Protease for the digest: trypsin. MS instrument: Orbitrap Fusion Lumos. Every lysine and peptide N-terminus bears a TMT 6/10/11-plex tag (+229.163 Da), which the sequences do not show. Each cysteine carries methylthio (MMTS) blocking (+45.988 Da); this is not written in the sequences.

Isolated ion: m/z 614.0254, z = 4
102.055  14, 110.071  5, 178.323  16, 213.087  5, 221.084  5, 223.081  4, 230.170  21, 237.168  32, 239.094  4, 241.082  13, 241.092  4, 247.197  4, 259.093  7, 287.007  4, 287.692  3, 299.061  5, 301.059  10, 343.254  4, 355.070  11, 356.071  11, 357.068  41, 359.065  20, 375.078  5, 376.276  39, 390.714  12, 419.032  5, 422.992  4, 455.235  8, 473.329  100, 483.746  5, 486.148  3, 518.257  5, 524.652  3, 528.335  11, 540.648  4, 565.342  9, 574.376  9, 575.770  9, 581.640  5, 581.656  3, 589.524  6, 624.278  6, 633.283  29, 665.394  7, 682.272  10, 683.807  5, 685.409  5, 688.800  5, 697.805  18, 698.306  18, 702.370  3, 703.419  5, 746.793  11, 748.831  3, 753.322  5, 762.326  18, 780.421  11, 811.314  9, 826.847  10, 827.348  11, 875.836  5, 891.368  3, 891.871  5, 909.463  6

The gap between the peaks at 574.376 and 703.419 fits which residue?
Gap 129.043: glutamate (E), residue mass 129.043.

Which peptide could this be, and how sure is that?
1) LANHDEGS[Phospho]DDEEEETPK - 99%

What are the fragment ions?
102.055 = imm. E; 110.071 = imm. H; 230.170 = tag ion; 237.168 = y2^2; 241.082 = internal-EE-H2O; 259.093 = internal-EE; 287.692 = y3^2; 343.254 = b1; 376.276 = y1; 390.714 = b5^2; 455.235 = b6^2; 473.329 = y2; 483.746 = b7^2; 518.257 = b8-H3PO4^2; 528.335 = b3; 574.376 = y3; 575.770 = b9-H3PO4^2; 633.283 = b10-H3PO4^2; 665.394 = b4; 682.272 = b10^2; 685.409 = y4-H2O; 697.805 = b11-H3PO4^2; 698.306 = b11-H3PO4^2 iso1; 703.419 = y4; 746.793 = b11^2; 762.326 = b12-H3PO4^2; 780.421 = b5; 811.314 = b12^2; 826.847 = b13-H3PO4^2; 827.348 = b13-H3PO4^2 iso1; 875.836 = b13^2; 891.368 = b14-H3PO4^2; 891.871 = b14-H3PO4^2 iso1; 909.463 = b6

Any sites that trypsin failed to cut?
No site was missed.

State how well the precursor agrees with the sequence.
The error is +1.6 ppm relative to the theoretical m/z of 614.0244.

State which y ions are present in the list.
y1, y2, y3 and y4.

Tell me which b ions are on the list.
b1, b3, b4, b5, b6, b7, b10, b11, b12 and b13.